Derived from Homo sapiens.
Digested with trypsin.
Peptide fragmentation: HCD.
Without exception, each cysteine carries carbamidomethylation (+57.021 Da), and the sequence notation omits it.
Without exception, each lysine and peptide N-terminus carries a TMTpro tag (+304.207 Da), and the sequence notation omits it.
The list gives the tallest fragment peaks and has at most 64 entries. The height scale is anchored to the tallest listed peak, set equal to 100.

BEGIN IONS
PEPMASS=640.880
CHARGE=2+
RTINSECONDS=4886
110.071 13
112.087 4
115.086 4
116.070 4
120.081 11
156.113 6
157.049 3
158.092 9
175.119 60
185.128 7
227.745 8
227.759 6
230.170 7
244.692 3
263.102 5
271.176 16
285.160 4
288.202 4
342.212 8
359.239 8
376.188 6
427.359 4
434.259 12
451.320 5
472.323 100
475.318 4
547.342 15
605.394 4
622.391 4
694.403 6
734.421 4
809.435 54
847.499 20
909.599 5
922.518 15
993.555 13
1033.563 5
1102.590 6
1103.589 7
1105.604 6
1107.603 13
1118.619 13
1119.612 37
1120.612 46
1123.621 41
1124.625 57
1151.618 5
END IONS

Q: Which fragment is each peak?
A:
m/z 175.12: y1
m/z 288.20: y2
m/z 359.24: y3
m/z 472.32: y4
m/z 734.42: y6
m/z 847.50: y7
m/z 434.26: b1
m/z 547.34: b2
m/z 694.40: b3
m/z 809.44: b4
m/z 922.52: b5
m/z 993.56: b6
m/z 158.09: y1-NH3
m/z 271.18: y2-NH3
m/z 342.21: y3-NH3
m/z 185.13: internal LA
m/z 263.10: internal FD
m/z 376.19: internal LFD
m/z 112.09: Imm-R-NH3
m/z 120.08: Imm-F

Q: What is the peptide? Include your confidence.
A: ELFDLALR
Estimated probability: 99%

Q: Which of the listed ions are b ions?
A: b1, b2, b3, b4, b5 and b6.

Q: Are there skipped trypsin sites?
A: Count: 0.